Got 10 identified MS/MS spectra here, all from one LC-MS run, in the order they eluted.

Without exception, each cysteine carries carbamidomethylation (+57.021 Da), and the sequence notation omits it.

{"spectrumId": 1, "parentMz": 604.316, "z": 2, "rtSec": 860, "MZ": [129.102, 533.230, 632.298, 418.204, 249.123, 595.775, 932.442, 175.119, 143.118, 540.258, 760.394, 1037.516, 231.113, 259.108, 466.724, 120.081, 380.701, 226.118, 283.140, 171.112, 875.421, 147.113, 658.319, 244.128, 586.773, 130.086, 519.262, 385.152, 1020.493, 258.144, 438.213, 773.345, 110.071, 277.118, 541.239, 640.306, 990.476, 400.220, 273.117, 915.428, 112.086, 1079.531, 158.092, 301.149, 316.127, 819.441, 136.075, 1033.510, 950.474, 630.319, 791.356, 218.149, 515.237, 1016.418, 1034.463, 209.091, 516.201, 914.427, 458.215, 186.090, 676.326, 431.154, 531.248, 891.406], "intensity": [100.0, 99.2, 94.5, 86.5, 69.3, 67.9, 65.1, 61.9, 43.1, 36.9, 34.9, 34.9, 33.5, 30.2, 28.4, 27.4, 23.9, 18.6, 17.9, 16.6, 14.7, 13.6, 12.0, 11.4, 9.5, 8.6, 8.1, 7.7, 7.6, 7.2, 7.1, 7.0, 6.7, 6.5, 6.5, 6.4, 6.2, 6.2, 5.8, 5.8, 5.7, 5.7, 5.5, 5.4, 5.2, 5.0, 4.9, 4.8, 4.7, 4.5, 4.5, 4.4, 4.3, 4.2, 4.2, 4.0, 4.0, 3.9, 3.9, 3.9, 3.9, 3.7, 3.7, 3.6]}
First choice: AVSMARPYNAK
ID confidence: 0.90
Explained intensity: 21% | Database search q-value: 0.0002 | Order taken from the database: A1-V2, A5-N9
Assigned peaks: {"112.086": "imm. R-NH3", "129.102": "y(1)-H2O", "130.086": "y(1)-NH3", "136.075": "imm. Y", "143.118": "a(2)", "147.113": "y(1)", "171.112": "b(2)", "218.149": "y(2)", "258.144": "b(3)", "519.262": "y(9)++", "819.441": "y(7)", "950.474": "y(8)", "990.476": "b(9)", "1020.493": "y(9)-NH3", "1037.516": "y(9)"}
Probable second peptide in the scan: EFGDKVDGADR [z=2] - y(1) 175.119, b(2) 277.118, y(4) 418.204, y(5) 533.230, y(6) 632.298, b(6) 676.326, y(7) 760.394, b(7) 791.356, y(8) 875.421, y(9) 932.442

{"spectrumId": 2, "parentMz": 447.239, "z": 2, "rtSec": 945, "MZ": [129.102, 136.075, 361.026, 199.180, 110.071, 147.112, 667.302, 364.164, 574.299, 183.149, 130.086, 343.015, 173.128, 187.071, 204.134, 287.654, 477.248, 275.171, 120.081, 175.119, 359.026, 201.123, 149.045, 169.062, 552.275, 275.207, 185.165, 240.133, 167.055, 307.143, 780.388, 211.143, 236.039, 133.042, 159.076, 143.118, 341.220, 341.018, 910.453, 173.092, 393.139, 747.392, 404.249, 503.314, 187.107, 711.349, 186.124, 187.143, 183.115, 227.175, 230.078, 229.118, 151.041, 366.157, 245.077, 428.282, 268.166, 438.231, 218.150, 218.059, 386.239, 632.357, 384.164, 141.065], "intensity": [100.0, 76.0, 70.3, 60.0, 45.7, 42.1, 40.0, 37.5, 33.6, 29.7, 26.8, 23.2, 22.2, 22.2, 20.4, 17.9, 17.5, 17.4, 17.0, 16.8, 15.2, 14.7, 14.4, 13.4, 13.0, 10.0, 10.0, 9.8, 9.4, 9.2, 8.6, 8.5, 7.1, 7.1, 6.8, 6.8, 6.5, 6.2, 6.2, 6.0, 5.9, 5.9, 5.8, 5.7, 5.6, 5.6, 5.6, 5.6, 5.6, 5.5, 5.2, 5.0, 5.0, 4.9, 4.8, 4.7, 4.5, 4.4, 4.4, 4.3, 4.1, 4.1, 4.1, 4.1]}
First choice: LIDGGYAGK
ID confidence: 0.99
Explained intensity: 42% | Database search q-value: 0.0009 | Order taken from the database: none
Assigned peaks: {"129.102": "y(1)-H2O", "130.086": "y(1)-NH3", "136.075": "imm. Y", "147.112": "y(1)", "186.124": "y(2)-H2O", "187.107": "y(2)-NH3", "199.180": "a(2)", "204.134": "y(2)", "227.175": "b(2)", "230.078": "internal-DGG", "275.171": "y(3)", "393.139": "internal-DGGY", "438.231": "y(4)", "552.275": "y(6)", "667.302": "y(7)", "780.388": "y(8)"}

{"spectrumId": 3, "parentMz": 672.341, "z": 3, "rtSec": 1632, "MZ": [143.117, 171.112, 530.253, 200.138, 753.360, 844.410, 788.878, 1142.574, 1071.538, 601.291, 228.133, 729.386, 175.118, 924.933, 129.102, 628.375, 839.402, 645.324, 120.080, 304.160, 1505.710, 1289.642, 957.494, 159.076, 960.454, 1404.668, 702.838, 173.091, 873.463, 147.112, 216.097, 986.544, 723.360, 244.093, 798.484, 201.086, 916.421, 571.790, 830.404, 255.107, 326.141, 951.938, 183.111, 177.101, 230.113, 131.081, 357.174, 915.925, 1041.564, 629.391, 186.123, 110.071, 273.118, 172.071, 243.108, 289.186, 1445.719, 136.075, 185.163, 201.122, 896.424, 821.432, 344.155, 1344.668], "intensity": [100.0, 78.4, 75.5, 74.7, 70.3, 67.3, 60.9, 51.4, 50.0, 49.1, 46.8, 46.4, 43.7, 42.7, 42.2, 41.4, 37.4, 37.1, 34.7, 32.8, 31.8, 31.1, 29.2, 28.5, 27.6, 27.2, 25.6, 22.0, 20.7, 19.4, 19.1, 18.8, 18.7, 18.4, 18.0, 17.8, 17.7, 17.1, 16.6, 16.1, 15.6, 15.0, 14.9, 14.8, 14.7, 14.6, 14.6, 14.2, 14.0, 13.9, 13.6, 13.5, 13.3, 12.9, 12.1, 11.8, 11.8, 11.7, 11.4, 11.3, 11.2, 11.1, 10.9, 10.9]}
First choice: NLENVTSSENEGLPLKDR
ID confidence: 0.90
Explained intensity: 17% | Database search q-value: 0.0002 | Order taken from the database: N1-L2, N4-V5, S7-E9, N10-E11, G12-L13, P14-D17
Assigned peaks: {"175.118": "y(1)", "200.138": "a(2)", "228.133": "b(2)", "273.118": "y(2)-NH3", "357.174": "b(3)", "628.375": "y(5)", "723.360": "y(13)++", "798.484": "y(7)", "1041.564": "y(9)", "1344.668": "y(12)", "1445.719": "y(13)"}

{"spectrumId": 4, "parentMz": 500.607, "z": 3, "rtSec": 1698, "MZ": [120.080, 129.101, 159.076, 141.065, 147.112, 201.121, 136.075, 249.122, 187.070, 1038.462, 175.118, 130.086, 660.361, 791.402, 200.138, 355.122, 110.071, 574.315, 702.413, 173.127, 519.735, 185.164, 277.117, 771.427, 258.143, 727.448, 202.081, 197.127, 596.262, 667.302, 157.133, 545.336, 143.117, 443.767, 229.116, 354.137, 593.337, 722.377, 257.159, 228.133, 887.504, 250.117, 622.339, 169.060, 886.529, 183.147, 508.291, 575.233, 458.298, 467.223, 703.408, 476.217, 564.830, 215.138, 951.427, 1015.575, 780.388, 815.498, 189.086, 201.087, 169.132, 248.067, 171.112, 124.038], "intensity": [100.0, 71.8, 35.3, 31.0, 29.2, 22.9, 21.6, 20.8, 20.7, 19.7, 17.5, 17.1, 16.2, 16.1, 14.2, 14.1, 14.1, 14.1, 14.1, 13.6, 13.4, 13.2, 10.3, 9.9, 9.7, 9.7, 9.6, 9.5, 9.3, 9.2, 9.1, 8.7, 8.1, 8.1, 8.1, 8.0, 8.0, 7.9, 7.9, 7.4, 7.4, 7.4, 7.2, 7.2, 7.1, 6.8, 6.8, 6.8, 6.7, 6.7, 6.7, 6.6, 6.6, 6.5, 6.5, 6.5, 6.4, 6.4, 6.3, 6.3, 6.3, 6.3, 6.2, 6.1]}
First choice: QGADIEALKAEVQK
ID confidence: 0.99
Explained intensity: 31% | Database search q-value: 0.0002 | Order taken from the database: Q1-A3, A10-Q13
Assigned peaks: {"129.101": "y(1)-H2O", "130.086": "y(1)-NH3", "147.112": "y(1)", "169.060": "b(2)-NH3", "257.159": "y(2)-H2O", "258.143": "y(2)-NH3", "354.137": "b(4)-H2O", "355.122": "b(4)-NH3", "443.767": "y(8)++", "467.223": "b(5)-H2O", "508.291": "y(9)++", "564.830": "y(10)++", "574.315": "y(5)", "596.262": "b(6)-H2O", "622.339": "y(11)++", "667.302": "b(7)-H2O", "702.413": "y(6)", "780.388": "b(8)-H2O", "815.498": "y(7)", "886.529": "y(8)", "1015.575": "y(9)"}
Probable second peptide in the scan: GEFESCMDELRK [z=3] - b(2) 187.070, y(4) 545.336, y(5) 660.361, y(6) 791.402, y(7) 951.427, y(8) 1038.462

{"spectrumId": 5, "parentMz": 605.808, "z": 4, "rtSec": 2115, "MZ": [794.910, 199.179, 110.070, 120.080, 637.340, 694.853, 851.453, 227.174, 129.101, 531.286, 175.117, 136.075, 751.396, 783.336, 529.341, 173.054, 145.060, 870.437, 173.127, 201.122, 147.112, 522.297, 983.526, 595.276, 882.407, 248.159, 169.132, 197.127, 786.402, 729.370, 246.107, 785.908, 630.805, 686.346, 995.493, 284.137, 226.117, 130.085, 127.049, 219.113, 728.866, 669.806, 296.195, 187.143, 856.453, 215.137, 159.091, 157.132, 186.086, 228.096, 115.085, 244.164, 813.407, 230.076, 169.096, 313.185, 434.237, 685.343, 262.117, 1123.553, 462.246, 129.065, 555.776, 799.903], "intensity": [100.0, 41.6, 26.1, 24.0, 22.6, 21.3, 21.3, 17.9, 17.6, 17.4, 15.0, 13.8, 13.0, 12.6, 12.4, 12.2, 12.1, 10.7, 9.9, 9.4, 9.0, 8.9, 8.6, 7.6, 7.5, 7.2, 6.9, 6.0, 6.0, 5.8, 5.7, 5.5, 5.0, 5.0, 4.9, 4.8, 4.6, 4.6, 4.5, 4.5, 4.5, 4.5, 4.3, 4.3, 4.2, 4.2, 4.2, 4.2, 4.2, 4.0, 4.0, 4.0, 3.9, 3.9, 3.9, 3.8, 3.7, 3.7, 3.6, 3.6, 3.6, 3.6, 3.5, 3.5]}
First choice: DGGQEVDHLHIHVLGGPQPWTK
ID confidence: 0.90
Explained intensity: 26% | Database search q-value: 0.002 | Order taken from the database: D1-G2, Q4-H12, G16-Q18
Assigned peaks: {"110.070": "imm. H", "129.101": "y(1)-H2O", "130.085": "y(1)-NH3", "145.060": "a(2)", "147.112": "y(1)", "159.091": "imm. W", "173.054": "b(2)", "230.076": "b(3)", "248.159": "y(2)", "434.237": "y(3)", "531.286": "y(4)", "669.806": "b(12)++", "813.407": "y(7)", "851.453": "y(15)-H2O++", "870.437": "y(8)", "983.526": "y(9)"}

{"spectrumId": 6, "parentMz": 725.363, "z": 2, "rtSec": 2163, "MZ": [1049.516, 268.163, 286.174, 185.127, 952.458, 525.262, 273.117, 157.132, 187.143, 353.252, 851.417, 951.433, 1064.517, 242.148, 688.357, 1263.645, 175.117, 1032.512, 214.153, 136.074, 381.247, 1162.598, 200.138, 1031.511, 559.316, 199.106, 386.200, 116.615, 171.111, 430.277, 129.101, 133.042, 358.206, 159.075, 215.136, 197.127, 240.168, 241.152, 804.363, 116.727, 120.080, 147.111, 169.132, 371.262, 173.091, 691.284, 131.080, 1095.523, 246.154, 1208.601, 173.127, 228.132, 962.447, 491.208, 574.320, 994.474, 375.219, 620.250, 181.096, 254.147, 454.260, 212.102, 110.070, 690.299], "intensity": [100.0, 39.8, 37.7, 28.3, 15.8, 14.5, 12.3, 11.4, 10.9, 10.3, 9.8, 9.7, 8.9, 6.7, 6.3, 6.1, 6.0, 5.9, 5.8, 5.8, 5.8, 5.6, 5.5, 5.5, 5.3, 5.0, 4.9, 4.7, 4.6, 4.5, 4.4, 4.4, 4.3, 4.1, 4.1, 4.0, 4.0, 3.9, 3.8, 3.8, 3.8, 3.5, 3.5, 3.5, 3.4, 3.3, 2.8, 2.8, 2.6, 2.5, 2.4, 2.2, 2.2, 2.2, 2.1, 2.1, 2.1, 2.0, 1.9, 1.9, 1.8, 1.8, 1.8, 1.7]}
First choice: SANIIFDDAQLDK
ID confidence: 0.90
Explained intensity: 13% | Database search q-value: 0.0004 | Order taken from the database: S1-A2, A9-Q10, L11-D12
Assigned peaks: {"120.080": "imm. F", "129.101": "y(1)-H2O", "131.080": "a(2)", "147.111": "y(1)", "159.075": "b(2)", "273.117": "b(3)", "358.206": "a(4)", "375.219": "y(3)", "386.200": "b(4)", "574.320": "y(5)", "804.363": "y(7)", "951.433": "y(8)", "1064.517": "y(9)"}
Probable second peptide in the scan: LATLPTYEEAIAR [z=2] - y(1) 175.117, b(2) 185.127, y(2) 246.154, b(3) 286.174, y(4) 430.277, y(5) 559.316, y(6) 688.357, y(7) 851.417, y(9) 1049.516, y(10) 1162.598, y(11) 1263.645

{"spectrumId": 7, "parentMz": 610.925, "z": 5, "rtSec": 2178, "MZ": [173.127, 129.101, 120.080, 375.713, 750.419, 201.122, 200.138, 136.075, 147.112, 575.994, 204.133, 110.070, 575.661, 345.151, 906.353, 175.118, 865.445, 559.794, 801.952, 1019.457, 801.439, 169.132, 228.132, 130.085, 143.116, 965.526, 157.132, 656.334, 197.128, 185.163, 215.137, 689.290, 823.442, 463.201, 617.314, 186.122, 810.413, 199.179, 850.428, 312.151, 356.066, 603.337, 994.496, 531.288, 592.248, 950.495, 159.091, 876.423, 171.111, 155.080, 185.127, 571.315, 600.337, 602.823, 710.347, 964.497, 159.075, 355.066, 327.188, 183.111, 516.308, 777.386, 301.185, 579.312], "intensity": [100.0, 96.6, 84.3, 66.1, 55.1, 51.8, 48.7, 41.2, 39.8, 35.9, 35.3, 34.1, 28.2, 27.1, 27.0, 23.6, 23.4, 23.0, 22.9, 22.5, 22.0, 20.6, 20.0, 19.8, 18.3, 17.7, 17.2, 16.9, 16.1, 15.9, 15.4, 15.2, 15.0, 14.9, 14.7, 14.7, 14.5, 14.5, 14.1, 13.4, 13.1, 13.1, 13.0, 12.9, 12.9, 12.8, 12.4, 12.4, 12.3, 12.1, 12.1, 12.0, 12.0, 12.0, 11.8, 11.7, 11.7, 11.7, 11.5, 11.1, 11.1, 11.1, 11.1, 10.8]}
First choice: TVLVHDGQVVQKGEEVVDGPVDPHDILR
ID confidence: 0.90
Explained intensity: 33% | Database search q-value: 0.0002 | Order taken from the database: T1-V2, L3-Q8, V9-E15, D25-L27
Assigned peaks: {"110.070": "imm. H", "173.127": "a(2)", "175.118": "y(1)", "183.111": "b(2)-H2O", "201.122": "b(2)", "312.151": "internal-PVD", "327.188": "y(5)++", "375.713": "y(6)++", "516.308": "y(4)", "531.288": "y(9)++", "559.794": "y(10)++", "617.314": "y(11)++", "750.419": "y(6)", "810.413": "b(15)++", "850.428": "b(8)", "865.445": "y(7)", "964.497": "y(8)"}

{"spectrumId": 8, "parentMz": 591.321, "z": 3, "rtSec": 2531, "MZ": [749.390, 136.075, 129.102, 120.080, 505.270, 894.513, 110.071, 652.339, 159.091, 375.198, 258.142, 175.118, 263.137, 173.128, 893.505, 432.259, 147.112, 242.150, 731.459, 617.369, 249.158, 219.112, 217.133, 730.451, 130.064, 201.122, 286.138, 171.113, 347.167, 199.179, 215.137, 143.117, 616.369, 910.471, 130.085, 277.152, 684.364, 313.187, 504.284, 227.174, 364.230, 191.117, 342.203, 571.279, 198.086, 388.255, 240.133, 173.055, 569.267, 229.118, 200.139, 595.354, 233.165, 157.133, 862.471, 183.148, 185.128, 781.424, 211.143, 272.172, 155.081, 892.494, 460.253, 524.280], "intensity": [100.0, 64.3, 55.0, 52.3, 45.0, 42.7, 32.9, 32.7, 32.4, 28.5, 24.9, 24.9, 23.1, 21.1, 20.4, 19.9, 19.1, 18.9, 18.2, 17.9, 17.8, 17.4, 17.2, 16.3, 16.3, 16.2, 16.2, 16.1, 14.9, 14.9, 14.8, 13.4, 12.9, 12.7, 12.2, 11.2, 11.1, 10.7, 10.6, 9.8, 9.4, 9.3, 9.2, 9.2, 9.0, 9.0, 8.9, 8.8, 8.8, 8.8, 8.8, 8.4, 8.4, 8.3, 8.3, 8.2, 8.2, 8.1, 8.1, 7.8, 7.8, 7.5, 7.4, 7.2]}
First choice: VKNPGVWELPFGTTAR
ID confidence: 0.90
Explained intensity: 32% | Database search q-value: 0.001 | Order taken from the database: V1-V6, G12-A15
Assigned peaks: {"120.080": "imm. F", "159.091": "imm. W", "175.118": "y(1)", "211.143": "b(2)-NH3", "240.133": "b(5)-NH3++", "375.198": "y(7)++", "505.270": "y(5)", "569.267": "internal-PGVWE", "595.354": "b(6)", "652.339": "y(6)", "749.390": "y(7)", "781.424": "b(7)", "862.471": "y(8)", "910.471": "b(8)"}

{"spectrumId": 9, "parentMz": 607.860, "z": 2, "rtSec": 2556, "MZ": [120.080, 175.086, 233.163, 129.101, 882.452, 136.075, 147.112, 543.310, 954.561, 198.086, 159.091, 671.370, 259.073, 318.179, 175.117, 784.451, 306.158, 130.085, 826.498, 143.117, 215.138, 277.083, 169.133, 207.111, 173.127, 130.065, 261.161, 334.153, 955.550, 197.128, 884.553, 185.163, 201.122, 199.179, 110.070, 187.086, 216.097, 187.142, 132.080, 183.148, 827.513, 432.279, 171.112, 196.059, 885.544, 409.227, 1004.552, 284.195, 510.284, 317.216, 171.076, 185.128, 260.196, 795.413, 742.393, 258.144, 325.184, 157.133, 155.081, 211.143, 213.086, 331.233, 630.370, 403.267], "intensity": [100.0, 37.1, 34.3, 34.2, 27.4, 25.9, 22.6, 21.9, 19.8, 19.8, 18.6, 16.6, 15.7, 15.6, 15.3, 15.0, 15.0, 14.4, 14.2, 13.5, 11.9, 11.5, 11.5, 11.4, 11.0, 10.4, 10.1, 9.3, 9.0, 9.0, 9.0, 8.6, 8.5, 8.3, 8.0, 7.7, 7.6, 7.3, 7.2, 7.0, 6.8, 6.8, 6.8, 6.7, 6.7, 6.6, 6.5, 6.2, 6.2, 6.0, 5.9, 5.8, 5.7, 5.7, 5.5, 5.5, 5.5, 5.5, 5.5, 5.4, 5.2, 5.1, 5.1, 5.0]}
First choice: FIGLLGAPEGIK
ID confidence: 0.99
Explained intensity: 39% | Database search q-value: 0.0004 | Order taken from the database: F1-I2, G6-A7, P8-E9
Assigned peaks: {"120.080": "imm. F", "129.101": "y(1)-H2O", "130.085": "y(1)-NH3", "147.112": "y(1)", "233.163": "a(2)", "260.196": "y(2)", "261.161": "b(2)", "284.195": "internal-IGL", "317.216": "y(3)", "318.179": "b(3)", "543.310": "y(5)", "671.370": "y(7)", "784.451": "y(8)", "954.561": "y(10)"}

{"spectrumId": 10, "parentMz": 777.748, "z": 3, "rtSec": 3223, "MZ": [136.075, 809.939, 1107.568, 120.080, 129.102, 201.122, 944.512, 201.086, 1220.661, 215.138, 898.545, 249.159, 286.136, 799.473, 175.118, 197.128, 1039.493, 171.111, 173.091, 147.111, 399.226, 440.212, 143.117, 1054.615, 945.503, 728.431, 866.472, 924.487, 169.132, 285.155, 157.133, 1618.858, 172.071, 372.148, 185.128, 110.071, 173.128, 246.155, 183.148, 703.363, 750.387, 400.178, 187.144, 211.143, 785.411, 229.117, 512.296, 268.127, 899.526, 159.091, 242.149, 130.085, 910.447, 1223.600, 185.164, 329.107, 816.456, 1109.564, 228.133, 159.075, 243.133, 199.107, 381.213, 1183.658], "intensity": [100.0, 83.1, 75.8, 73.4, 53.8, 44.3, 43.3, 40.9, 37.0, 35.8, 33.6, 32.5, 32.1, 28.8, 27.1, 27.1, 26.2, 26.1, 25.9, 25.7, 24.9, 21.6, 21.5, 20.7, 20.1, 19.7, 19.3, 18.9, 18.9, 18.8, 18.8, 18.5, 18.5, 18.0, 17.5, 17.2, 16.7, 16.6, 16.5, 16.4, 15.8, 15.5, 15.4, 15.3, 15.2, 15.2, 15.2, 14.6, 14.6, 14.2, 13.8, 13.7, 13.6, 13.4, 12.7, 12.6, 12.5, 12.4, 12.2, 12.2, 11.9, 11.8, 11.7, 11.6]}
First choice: AENGIDIPTSLIYGALAKEEAR
ID confidence: 0.99
Explained intensity: 39% | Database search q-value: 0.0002 | Order taken from the database: A1-E2, N3-G4, I5-D6, P8-L11, G14-A15, A17-E20
Assigned peaks: {"136.075": "imm. Y", "173.091": "a(2)", "175.118": "y(1)", "201.086": "b(2)", "242.149": "internal-GAL", "246.155": "y(2)", "285.155": "internal-NGI", "286.136": "internal-GID", "372.148": "b(4)", "400.178": "internal-NGID", "703.363": "y(6)", "809.939": "y(15)++", "816.456": "y(7)", "866.472": "y(16)++", "944.512": "y(9)", "1107.568": "y(10)", "1220.661": "y(11)", "1618.858": "y(15)"}

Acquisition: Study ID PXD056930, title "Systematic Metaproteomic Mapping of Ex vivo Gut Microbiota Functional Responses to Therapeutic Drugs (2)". Conditions of this sample: organism: human gut metagenome; material: feces (ex vivo cultured gut microbiota). Protease for the digest: trypsin. MS2 spectra: HCD, acquired on Orbitrap Exploris 480.